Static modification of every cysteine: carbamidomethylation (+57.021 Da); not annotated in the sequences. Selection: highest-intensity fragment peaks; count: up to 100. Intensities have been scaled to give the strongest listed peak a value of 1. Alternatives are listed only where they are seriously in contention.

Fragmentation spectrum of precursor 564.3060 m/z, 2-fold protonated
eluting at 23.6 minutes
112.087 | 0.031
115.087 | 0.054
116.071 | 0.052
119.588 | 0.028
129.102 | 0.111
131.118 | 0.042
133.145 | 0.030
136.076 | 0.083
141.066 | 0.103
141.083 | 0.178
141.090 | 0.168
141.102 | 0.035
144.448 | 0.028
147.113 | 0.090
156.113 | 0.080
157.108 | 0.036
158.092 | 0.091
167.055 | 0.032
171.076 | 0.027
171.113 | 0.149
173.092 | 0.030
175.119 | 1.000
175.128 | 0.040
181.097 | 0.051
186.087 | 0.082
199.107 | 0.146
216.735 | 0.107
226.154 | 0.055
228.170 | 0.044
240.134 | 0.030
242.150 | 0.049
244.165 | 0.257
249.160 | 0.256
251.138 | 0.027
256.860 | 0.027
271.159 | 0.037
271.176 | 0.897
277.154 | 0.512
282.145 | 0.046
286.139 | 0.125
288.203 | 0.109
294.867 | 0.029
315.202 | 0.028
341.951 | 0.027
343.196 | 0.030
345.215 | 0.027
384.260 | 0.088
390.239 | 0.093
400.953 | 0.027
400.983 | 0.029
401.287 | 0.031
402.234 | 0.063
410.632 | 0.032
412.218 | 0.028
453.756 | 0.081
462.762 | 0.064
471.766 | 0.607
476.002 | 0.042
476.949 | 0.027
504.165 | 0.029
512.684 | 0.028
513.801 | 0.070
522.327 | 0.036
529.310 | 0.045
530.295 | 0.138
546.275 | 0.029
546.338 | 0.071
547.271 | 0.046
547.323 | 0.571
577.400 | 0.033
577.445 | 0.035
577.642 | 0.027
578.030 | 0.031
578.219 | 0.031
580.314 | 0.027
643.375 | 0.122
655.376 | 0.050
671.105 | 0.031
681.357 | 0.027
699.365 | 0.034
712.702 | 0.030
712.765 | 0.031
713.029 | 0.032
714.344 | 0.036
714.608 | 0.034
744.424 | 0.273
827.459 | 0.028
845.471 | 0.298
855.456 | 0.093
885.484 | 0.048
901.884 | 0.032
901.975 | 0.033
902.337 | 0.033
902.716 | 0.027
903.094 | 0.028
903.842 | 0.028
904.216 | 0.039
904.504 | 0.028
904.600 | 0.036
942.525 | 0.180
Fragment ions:
129.102,y1-H2O
147.113,y1
158.092,a3
186.087,b3
226.154,y2-H2O
244.165,y2
315.202,y3
343.196,int(TIQ)
402.234,y4
462.762,y9-H2O²⁺
471.766,y9²⁺
530.295,y5
580.314,b7-H2O
643.375,y6
744.424,y7
827.459,y8-H2O
845.471,y8
942.525,y9
Proposed peptide: GGAPTTIQSAPK
P(correct): 0.99
PTMs: none | Calculated monoisotopic mass: 1126.5982 Da | Precursor error: -0.7 ppm | Explained intensity: 26% | Bond coverage: 9 of 11 | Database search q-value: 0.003 | Protein match: Calnexin (A0A0F7SL61) | Residues: 513-524 | Peptide ends: one end was not made by the enzyme | Order not fixed by the main ion series: G1-A3

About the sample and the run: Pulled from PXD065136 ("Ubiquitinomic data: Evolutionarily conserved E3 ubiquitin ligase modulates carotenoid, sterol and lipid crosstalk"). The sample is from Phaffia rhodozyma. Conditions of this sample: strain: CBS 6938; material: cells; time: 12 h culture; extract: K-ε-GG ubiquitin remnant peptide enrichment. Protein cleavage by trypsin. Mass spectrometer Q Exactive HF-X, fragmentation HCD.